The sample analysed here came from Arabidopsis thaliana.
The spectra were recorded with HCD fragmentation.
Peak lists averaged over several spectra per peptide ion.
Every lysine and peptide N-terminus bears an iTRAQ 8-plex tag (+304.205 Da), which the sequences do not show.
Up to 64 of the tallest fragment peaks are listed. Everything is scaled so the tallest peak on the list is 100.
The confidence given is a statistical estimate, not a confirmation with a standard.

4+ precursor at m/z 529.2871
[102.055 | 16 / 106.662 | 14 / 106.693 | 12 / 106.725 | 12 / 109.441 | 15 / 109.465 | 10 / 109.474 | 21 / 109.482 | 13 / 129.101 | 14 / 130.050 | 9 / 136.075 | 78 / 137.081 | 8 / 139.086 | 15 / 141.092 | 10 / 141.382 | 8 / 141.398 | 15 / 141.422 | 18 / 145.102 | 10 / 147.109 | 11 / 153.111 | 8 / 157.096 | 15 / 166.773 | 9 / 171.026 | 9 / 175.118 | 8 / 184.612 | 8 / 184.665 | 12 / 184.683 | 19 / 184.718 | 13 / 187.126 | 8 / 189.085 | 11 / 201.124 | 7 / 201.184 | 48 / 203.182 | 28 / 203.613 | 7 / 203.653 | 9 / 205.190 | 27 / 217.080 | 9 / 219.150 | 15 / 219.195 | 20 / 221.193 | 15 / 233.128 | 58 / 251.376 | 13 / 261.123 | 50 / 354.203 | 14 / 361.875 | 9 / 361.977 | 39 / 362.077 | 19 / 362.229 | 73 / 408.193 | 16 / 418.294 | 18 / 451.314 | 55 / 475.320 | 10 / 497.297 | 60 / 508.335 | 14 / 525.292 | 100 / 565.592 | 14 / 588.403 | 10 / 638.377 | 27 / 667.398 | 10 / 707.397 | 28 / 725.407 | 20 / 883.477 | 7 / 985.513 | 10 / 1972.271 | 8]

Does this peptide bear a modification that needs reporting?
No, none to report.

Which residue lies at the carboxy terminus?
That is lysine (K).

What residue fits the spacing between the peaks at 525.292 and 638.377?
The interval measures 113.085 and matches leucine or isoleucine (L/I), residue mass 113.084.

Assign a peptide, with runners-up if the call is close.
GYISPYFVTDSEK
ID confidence: 0.99
Alternative assignments: -

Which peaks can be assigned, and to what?
102.055 = E immonium, 136.075 = Y immonium, 137.081 = Y immonium isotope, 362.229 = b1, 408.193 = internal PYF, 451.314 = y1, 497.297 = a2, 525.292 = b2, 638.377 = b3, 667.398 = y3, 707.397 = b4-18, 725.407 = b4, 883.477 = y5, 985.513 = b6

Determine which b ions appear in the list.
b1, b2, b3, b4 and b6.

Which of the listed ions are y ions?
y1, y3 and y5.

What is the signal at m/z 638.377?
The signal at m/z 638.377 is annotated b3: the first 3 residues (GYI), charge 1+.

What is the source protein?
Chaperonin 60 subunit beta 1, chloroplastic (CPN60B1, P21240), residues 252 to 264 (shared; other genes: 2).